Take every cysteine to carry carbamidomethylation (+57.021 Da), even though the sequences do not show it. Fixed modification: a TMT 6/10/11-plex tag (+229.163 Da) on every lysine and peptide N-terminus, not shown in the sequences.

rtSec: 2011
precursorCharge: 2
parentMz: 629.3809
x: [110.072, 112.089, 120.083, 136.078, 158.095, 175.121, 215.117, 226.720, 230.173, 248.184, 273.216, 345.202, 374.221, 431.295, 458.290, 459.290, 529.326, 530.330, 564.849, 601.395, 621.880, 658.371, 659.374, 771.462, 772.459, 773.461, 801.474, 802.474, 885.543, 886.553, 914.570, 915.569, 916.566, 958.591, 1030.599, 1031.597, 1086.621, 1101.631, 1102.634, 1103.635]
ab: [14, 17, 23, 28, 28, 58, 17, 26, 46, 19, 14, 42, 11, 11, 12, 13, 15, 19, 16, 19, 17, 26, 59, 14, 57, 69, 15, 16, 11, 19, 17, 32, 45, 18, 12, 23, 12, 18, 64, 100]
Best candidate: DLAELIAAGR
Confidence: secure, 99%
Elemental formula: C52[13C]4H97N14[15N]O17; Calculated monoisotopic mass: 1256.7291 Da
Peak identities: 112.089: imm(R-NH3), 158.095: y1-NH3, 175.121: y1, 215.117: y2-NH3, 230.173: intact tag, 345.202: b1, 374.221: y4, 458.290: b2, 529.326: b3, 658.371: b4, 771.462: b5

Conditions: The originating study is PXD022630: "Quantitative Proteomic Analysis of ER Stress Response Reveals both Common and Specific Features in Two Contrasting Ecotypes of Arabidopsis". organism=Arabidopsis thaliana. Sample conditions: material: whole seedlings. The protein sample was treated with trypsin for digestion. Mass spectrometer: Q Exactive. Fragmentation method: HCD.